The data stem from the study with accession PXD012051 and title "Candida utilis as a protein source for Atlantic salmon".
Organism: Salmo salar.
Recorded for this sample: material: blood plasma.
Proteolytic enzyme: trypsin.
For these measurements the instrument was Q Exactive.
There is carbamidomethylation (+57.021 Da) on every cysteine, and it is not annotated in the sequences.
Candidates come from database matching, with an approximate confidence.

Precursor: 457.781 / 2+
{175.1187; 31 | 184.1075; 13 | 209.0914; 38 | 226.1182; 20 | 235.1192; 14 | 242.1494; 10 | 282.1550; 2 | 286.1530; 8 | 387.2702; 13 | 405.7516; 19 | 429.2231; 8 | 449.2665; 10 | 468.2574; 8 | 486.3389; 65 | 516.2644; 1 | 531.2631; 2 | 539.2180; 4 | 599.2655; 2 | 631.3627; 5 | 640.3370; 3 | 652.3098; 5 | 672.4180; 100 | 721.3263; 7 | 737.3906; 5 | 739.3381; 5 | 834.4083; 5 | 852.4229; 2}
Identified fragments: y5 at 672.42, y4 at 486.34, y1 at 175.12, b2-NH3 at 226.12, y3 at 387.27, precursor-NH3(2+) at 449.27, b3 at 429.22, internal WV at 286.15
Putative peptide: NKWVVLR 0.99
Chemical formula: C43H71N13O9
Explained intensity: 63%
Backbone bonds with an ion: 4 of 6
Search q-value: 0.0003
From protein: Complement factor H (cfhl5, A0ABM3CBB4)
Location: 88-94
Taxon: Salmo salar
Measured neutral mass: 913.547 Da
Order not fixed by the main ion series: N1-K2, V5-L6